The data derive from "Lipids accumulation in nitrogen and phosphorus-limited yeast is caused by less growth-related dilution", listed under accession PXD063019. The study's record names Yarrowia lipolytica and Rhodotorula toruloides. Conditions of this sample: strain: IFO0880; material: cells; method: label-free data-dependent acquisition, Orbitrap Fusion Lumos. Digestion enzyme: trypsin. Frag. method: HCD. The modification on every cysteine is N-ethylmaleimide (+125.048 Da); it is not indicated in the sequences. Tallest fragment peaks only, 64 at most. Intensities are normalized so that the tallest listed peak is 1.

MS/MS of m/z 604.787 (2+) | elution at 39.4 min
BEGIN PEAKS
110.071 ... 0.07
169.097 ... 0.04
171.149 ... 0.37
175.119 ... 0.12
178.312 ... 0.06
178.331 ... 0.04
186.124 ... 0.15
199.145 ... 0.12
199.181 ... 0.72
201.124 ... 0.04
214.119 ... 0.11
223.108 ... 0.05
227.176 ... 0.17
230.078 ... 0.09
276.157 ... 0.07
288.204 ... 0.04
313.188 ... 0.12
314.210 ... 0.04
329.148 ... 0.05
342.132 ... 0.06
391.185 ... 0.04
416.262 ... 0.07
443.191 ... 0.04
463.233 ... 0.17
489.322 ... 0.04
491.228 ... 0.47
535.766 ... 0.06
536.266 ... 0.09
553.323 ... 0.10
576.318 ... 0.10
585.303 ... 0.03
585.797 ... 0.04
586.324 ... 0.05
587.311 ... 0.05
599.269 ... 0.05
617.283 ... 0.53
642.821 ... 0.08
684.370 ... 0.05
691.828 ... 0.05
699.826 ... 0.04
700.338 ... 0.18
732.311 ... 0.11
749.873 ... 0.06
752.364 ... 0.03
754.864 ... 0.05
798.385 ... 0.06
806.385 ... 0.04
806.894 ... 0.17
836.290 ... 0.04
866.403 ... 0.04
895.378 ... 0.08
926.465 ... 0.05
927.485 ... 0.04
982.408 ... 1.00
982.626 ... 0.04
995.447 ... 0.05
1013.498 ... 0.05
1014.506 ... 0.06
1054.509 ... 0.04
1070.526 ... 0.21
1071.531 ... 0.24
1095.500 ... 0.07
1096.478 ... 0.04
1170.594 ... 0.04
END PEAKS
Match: LISYDPEDEK, 0.99
Mods: none | Elemental formula: C53H81N11O21 | Explained intensity: 39% | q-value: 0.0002 | Neutral mass: 1207.559 Da | Residues whose order the peaks leave open: P6-E7, E9-K10
Annotation: 199.181 = a2, 227.176 = b2, 276.157 = y2, 314.210 = b3, 342.132 = internal DPE, 391.185 = y3, 599.269 = y5-18, 617.283 = y5, 732.311 = y6, 895.378 = y7, 982.408 = y8, 1095.500 = y9